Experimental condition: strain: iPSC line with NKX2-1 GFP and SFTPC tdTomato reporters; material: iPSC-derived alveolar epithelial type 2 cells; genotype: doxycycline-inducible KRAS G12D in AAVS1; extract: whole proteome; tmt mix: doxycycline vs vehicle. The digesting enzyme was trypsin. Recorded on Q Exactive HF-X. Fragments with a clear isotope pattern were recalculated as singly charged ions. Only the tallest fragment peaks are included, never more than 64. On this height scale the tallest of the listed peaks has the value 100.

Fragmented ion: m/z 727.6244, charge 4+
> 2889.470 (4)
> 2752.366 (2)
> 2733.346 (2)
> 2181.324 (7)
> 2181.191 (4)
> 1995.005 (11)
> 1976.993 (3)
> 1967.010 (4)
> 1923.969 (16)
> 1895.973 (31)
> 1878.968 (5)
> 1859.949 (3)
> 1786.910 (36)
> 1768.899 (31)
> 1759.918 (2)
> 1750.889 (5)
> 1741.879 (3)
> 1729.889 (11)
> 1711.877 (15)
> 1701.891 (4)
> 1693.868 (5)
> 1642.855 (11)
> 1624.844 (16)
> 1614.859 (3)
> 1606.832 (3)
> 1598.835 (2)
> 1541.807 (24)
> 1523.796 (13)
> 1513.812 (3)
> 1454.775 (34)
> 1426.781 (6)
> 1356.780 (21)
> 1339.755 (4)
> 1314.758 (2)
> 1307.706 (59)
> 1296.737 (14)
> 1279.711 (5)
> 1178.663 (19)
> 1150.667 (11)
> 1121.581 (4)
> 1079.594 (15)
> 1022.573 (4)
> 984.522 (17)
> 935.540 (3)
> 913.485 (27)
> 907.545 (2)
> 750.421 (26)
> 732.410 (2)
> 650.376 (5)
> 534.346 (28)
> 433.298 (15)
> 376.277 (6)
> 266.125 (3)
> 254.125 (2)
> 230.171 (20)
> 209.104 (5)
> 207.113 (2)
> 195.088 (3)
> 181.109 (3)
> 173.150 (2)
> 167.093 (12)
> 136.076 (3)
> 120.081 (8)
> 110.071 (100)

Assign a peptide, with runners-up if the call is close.
[TMT6plex]-TK[TMT6plex]SC[Carbamidomethyl]SGVEFSTSGHAYTDTGK[TMT6plex]
Conf.: 99%
Close rivals: nothing close

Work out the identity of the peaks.
110.071 (immonium H) | 1307.706 (b8) | 1786.910 (b13) | 1454.775 (b9) | 1768.899 (b13-H2O) | 1895.973 (a14) | 534.346 (y3) | 913.485 (y6) | 750.421 (y5) | 1541.807 (b10) | 230.171 (cleaved tag) | 1178.663 (b7) | 984.522 (y7) | 1624.844 (b11-H2O) | 1923.969 (b14) | 1079.594 (b6) | 433.298 (y2) | 1711.877 (b12-H2O) | 1523.796 (b10-H2O) | 167.093 (GH-CO internal) | 1642.855 (b11) | 1729.889 (b12) | 1150.667 (a7) | 1995.005 (b15) | 120.081 (immonium F) | 376.277 (y1) | 1426.781 (a9) | 1279.711 (a8) | 209.104 (HA internal) | 1967.010 (a15) | 1121.581 (y8) | 1022.573 (b5) | 1701.891 (a12) | 136.076 (immonium Y) | 1513.812 (a10) | 181.109 (HA-CO internal) | 1614.859 (a11) | 195.088 (GH internal) | 935.540 (b4) | 1976.993 (b15-H2O) | 266.125 (GHA internal) | 732.410 (y5-H2O) | 907.545 (a4)

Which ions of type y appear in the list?
y1, y2, y3, y5, y6, y7 and y8.

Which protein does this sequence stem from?
Non-selective voltage-gated ion channel VDAC3 (VDAC3, Q9Y277), residues 33 to 53.

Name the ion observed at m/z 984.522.
You are looking at y7 at m/z 984.522, which corresponds to the last 7 residues (AYTDTGK), charge 1+.